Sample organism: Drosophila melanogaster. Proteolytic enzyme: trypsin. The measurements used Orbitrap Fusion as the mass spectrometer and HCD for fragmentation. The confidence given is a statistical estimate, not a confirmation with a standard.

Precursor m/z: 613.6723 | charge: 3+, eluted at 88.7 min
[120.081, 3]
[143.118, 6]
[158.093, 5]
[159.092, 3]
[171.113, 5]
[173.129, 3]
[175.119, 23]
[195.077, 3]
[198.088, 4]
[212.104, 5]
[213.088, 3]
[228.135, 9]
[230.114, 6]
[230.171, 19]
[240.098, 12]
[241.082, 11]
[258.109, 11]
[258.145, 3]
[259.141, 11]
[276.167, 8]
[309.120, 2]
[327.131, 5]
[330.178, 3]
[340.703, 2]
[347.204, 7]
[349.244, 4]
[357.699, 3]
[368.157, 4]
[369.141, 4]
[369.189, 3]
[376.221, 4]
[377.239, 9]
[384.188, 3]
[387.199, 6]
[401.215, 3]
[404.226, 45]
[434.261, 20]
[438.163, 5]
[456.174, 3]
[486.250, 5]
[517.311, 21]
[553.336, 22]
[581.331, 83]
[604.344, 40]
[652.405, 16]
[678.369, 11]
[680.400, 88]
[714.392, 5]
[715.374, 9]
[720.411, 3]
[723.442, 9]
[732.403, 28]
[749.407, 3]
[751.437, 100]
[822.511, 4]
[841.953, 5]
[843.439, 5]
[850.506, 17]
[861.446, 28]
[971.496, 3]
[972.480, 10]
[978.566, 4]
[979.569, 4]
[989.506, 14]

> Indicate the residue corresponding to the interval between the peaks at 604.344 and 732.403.
Taking the difference yields 128.059, in agreement with glutamine (Q), residue mass 128.059.

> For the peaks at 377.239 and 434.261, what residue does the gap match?
Observed 57.022, residue mass 57.021, matched to glycine (G).

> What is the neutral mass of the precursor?
By the relation M = (m/z − 1.00728) × 3, M is 1837.995 Da.

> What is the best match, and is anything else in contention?
[+229.1629]-FGFVAVQEQSLGATR
Estimated confidence: 99%

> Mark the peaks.
m/z 751.437: b5
m/z 680.400: b4
m/z 581.331: b3
m/z 404.226: y4
m/z 604.344: y6
m/z 732.403: y7
m/z 861.446: y8
m/z 175.119: y1
m/z 553.336: a3
m/z 517.311: y5
m/z 434.261: b2
m/z 230.171: cleaved tag
m/z 850.506: b6
m/z 652.405: a4
m/z 989.506: y9
m/z 240.098: int(QE-H2O)
m/z 258.109: int(QE)
m/z 259.141: y2-NH3
m/z 972.480: y9-NH3
m/z 377.239: b1
m/z 723.442: a5
m/z 228.135: int(VQ)
m/z 715.374: y7-NH3
m/z 276.167: y2
m/z 347.204: y3
m/z 230.114: int(GAT)
m/z 143.118: int(VA-CO)
m/z 387.199: y4-NH3
m/z 158.093: y1-NH3
m/z 171.113: int(VA)
m/z 212.104: int(GAT-H2O)
m/z 486.250: y9-H2O²⁺
m/z 714.392: y7-H2O
m/z 843.439: y8-H2O
m/z 822.511: a6
m/z 979.569: b7 M+1
m/z 978.566: b7
m/z 349.244: a1
m/z 120.081: immonium F
m/z 258.145: int(SLG)
m/z 357.699: y7-H2O²⁺
m/z 971.496: y9-H2O
m/z 330.178: y3-NH3

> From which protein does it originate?
Fatty acid synthase (FASN1, B7Z001), residues 1413 to 1427 (not unique: other genes encoding it, 1).

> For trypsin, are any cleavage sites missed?
No missed cleavages.

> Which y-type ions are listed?
y1, y2, y3, y4, y5, y6, y7, y8 and y9.